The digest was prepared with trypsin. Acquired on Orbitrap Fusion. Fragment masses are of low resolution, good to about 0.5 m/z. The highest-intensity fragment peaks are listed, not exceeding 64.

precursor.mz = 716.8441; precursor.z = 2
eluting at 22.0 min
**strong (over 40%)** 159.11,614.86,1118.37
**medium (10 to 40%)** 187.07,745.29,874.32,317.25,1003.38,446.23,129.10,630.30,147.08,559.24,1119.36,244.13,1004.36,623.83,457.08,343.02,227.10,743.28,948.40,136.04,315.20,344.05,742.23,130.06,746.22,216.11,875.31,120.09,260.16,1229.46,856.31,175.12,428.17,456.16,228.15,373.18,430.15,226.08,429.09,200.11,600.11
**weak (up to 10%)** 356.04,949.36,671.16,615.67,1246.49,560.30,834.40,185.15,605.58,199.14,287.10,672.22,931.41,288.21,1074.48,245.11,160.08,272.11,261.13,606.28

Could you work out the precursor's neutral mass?
1431.674 Da, the result of (m/z minus 1.00728) times 2.

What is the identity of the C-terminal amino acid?
That is lysine (K).

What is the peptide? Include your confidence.
- SVQDEEDALEGLK: 99%

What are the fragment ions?
y1-H2O+ 129.10, y1+ 147.08, a2+ 159.11, b2+ 187.07, y2+ 260.16, a3+ 287.10, b3+ 315.20, y3+ 317.25, y7++ 373.18, y4-H2O+ 428.17, b4+ 430.15, y4+ 446.23, b5+ or y5+ 559.24, y11-H2O++ 614.86, y11++ 623.83, y6+ 630.30, b6-NH3+ 671.16, y7+ 745.29, y7+ 13C 746.22, b8-H2O+ or y8-H2O+ 856.31, y8+ or b8+ 874.32, y9+ 1003.38, y9+ 13C 1004.36, y10+ 1118.37, y10+ 13C 1119.36, y11-NH3+ 1229.46, y11+ 1246.49

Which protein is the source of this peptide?
Structural maintenance of chromosomes protein (SMC1, Q9VCD8, Drosophila melanogaster), residues 864 to 876.